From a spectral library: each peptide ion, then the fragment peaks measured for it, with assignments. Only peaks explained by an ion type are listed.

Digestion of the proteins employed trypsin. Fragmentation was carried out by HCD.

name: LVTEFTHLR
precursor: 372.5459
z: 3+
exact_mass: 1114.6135
mz: [84.045,86.097,102.056,110.072,120.081,173.129,175.119,183.113,185.165,201.124,203.103,213.087,213.135,213.160,221.129,231.097,239.114,249.123,251.151,263.658,288.203,337.193,386.183,392.708,401.715,408.235,425.264,443.233,452.239,526.310,655.364,673.378,802.419,903.470]
intensity: [7,100,7,13,21,5,14,3,34,3,26,2,5,5,2,18,2,3,2,4,8,5,2,6,2,2,11,2,4,17,2,30,9,4]
annotation: ["imm E-H2O","imm L/I","imm E","imm H","imm F","VT-CO internal","y1","VT-H2O internal","a2","VT internal","TE-CO internal","TE-H2O internal","y3++","b2","FT-CO internal","TE internal","TH internal","FT internal","HL internal","y4++","y2","y5++","FTH internal","y6-H2O++","y6++","y3-NH3","y3","y7-H2O++","y7++","y4","y5-H2O","y5","y6","y7"]
Conf.: 0.99

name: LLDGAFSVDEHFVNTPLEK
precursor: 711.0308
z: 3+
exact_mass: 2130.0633
mz: [147.113,173.056,183.149,199.181,211.144,227.176,244.093,258.145,276.156,286.141,340.188,357.177,389.240,486.293,587.341,701.386,757.878,800.452,831.414,895.444,947.523,952.953,1084.582,1213.623,1328.651,1514.745,1515.754]
intensity: [17,15,13,100,11,27,40,30,27,10,13,10,11,50,12,17,19,19,19,15,24,27,13,8,20,11,12]
annotation: ["y1","DG internal","PL-CO internal","a2","PL internal","b2","DGA internal","y2-H2O","y2","LDG internal","PLE internal","LDGA internal","y3","y4","y5","y6","y13++","y7","y14++","y16++","y8","y17++","y9","y10","y11","y13","y13 iso1"]
Conf.: 0.99

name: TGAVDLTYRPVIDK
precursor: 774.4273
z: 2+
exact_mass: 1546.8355
mz: [129.102,130.087,131.082,136.076,143.118,147.113,159.077,171.113,201.124,229.118,230.114,262.140,286.141,301.188,329.182,375.224,426.199,444.210,571.348,659.872,727.455,765.424,765.912,890.510,973.547,977.508,991.559,1104.643,1219.672,1318.740]
intensity: [17,10,12,19,11,23,50,6,9,9,100,35,7,26,7,6,11,13,18,13,9,15,9,23,9,9,38,24,55,17]
annotation: ["y1-H2O","y1-NH3","a2","imm Y","AV-CO internal","y1","b2","AV internal","DL-CO internal","DL internal","b3","y2","AVD internal","a4","b4","y3","b5-H2O","b5","y5","y11++","y6","p-H2O++","p-NH3++","y7","y8-H2O","b9","y8","y9","y10","y11"]
Conf.: 0.99

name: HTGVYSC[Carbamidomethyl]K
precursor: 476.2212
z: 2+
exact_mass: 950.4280
mz: [72.082,84.082,110.072,129.102,130.087,133.043,136.076,147.113,211.120,221.104,296.135,307.144,394.176,395.206,467.215,557.238,627.287,713.326,814.380]
intensity: [4,19,100,22,8,9,10,18,4,3,3,9,10,4,14,6,3,9,11]
annotation: ["imm V","imm K-NH3","imm H","y1-H2O","y1-NH3","imm C(cam)","imm Y","y1","a2","b2-H2O","b3","y2","y3","b4","p-H2O++","y4","b6-H2O","y6","y7"]
Conf.: 0.99